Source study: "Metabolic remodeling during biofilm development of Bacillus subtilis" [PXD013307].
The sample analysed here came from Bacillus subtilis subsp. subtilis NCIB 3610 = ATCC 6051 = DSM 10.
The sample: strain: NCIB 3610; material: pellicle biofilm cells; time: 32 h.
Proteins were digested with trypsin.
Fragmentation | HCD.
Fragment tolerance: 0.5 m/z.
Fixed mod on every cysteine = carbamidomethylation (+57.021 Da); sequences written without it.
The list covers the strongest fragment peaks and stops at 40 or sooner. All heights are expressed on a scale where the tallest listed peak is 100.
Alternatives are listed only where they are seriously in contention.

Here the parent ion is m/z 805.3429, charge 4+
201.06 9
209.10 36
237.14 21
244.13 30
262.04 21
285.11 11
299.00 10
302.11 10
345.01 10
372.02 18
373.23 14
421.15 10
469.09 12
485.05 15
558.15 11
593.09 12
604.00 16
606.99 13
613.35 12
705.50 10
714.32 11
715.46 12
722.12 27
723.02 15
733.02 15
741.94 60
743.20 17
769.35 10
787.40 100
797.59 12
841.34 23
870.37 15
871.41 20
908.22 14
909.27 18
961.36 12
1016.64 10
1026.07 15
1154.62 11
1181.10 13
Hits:
#1 RQAEQEVAASQEHPDEDEFNWDSEEDK (0.90)
Mods: none
Elemental formula: C133H192N38O56
Calculated mass: 3217.3344 Da
Share of listed intensity explained: 54%
Bond coverage: 10 of 26
Organism: Bacillus subtilis
Marked peaks:
mz,ion
787.40,y(20)-H2O^3
741.94,b(6)
244.13,y(2)-H2O
722.12,y(6)
841.34,b(7)
262.04,y(2)
871.41,b(22)^3
485.05,b(4)
723.02,y(6)+i
733.02,b(13)^2 or b(19)^3
908.22,y(7)
606.99,y(5)
961.36,b(17)^2
613.35,b(5)
285.11,b(2)
421.15,b(7)^2